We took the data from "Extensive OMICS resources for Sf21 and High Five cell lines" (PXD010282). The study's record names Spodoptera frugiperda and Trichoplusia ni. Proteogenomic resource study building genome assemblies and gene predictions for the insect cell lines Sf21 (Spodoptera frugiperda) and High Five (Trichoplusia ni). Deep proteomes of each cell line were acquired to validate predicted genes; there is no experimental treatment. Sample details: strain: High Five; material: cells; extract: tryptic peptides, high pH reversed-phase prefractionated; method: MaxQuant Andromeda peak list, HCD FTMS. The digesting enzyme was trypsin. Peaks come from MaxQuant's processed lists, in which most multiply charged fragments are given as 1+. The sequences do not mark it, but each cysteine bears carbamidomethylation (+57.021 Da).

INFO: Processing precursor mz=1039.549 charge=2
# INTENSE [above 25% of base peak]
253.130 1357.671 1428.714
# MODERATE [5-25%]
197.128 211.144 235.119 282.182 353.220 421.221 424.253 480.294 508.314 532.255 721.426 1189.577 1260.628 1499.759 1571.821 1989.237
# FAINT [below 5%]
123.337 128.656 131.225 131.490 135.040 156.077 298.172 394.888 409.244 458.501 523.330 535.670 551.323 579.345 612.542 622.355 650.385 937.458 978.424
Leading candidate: VPTPLAAAPAPDLLSDQPAPH
Est. probability: 0.99
Alternative assignments: n/a
Mods: none
Monoisotopic mass: 2077.0844 Da
Intensity explained: 82%
Bond coverage: 11 of 20
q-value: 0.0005
Protein's organism: Trichoplusia ni
Specificity: one end was not made by the enzyme
Matched peaks:
156.077  y1
253.130  y2
421.221  y4
1189.577  y11
1260.628  y12
1357.671  y13
1428.714  y14
1499.759  y15
197.128  b2
298.172  b3
508.314  b5
579.345  b6
650.385  b7
721.426  b8
235.119  y2-H2O
532.255  y5-NH3
211.144  internal PL
282.182  internal PLA
353.220  internal PLAA
409.244  internal PTPL
424.253  internal PLAAA
551.323  internal PTPLAA